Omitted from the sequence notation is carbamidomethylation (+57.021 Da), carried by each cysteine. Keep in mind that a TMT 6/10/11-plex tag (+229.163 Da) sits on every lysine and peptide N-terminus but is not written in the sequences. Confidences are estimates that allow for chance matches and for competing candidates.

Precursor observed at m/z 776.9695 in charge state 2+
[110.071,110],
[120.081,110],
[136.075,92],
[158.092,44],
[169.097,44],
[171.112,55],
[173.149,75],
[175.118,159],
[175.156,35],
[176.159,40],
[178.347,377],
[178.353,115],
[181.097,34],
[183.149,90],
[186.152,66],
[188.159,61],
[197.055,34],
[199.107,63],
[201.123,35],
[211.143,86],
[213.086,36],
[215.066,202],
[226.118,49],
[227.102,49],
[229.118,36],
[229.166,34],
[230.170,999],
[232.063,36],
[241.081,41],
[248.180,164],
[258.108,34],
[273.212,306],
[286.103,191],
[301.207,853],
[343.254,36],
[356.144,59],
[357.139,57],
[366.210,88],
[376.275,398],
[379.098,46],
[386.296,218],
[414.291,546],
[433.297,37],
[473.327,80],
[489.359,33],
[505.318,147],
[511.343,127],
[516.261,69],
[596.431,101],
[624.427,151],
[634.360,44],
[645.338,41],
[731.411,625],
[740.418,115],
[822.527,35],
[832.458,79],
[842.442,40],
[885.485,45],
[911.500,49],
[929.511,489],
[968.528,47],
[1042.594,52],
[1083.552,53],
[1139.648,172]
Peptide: ALPLPTPEEK - 0.99
Molecular formula: C66[13C]8H123N13[15N]2O20
Monoisotopic mass: 1551.9278 Da
Precursor mass error: -2.2 ppm
Bonds covered: 9 of 9
Measured neutral mass: 1551.924 Da
Peak annotations: [(376.28, "y1"), (505.32, "y2"), (634.36, "y3"), (731.41, "y4"), (832.46, "y5"), (929.51, "y6"), (1042.59, "y7"), (1139.65, "y8"), (301.21, "b1"), (414.29, "b2"), (511.34, "b3"), (624.43, "b4"), (822.53, "b6"), (911.50, "y6-H2O"), (273.21, "a1"), (386.30, "a2"), (596.43, "a4"), (171.11, "int PT-CO"), (181.10, "int PT-H2O"), (183.15, "int LP-CO"), (199.11, "int PT"), (211.14, "int LP"), (227.10, "int PE"), (356.14, "int PEE"), (230.17, "intact tag")]

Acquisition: The study's record names Homo sapiens and Mus musculus. Protease for the digest: trypsin. Spectra were acquired by HCD fragmentation; the instrument was LTQ Orbitrap.